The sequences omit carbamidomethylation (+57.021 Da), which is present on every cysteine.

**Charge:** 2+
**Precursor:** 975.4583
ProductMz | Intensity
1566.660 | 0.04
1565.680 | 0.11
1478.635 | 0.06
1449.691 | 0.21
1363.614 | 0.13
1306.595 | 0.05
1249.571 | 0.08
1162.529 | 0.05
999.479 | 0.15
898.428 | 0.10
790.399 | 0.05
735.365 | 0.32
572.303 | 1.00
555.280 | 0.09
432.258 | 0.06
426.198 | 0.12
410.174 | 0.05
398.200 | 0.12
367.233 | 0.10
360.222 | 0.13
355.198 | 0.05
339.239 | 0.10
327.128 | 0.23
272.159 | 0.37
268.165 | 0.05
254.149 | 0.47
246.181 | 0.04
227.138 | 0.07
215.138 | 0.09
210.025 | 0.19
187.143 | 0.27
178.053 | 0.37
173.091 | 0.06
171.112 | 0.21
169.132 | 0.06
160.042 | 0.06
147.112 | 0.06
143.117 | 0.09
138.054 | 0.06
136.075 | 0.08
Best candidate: VATISDGGSYTYYPDNVK (prob. 99%)
PTMs: none; Elemental formula: C87H128N20O31; Calculated monoisotopic mass: 1948.9054 Da; Matched intensity: 74%; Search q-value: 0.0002; Order not shown by the fragments: V1-A2, P14-D15
Peak identities: {"imm(Y)": 136.075, "a2": 143.117, "y1": 147.112, "b2": 171.112, "internal AT": 173.091, "internal TI-CO": 187.143, "internal TI": 215.138, "y2": 246.181, "b3-H2O": 254.149, "b3": 272.159, "internal PDN": 327.128, "y3": 360.222, "b4-H2O": 367.233, "internal PDNV": 426.198, "y5-NH3": 555.280, "y5": 572.303, "y6": 735.365, "y7": 898.428, "y8": 999.479, "y9": 1162.529, "y10": 1249.571, "y11": 1306.595, "y12": 1363.614, "y13": 1478.635, "y14": 1565.680}

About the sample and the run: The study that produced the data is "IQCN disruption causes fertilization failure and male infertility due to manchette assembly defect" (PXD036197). Species sampled: Mus musculus. The study examines how loss of the IQ-motif protein IQCN causes sperm head defects and fertilization failure. Calmodulin was immunoprecipitated from testes of wild-type and Iqcn knockout mice (two per group) and co-precipitated proteins were quantified label-free by LC-MS to find calmodulin-binding proteins altered by IQCN loss. The protease here was trypsin. MS used: Q Exactive HF. The software merged each recognised isotope cluster into one peak at charge 1.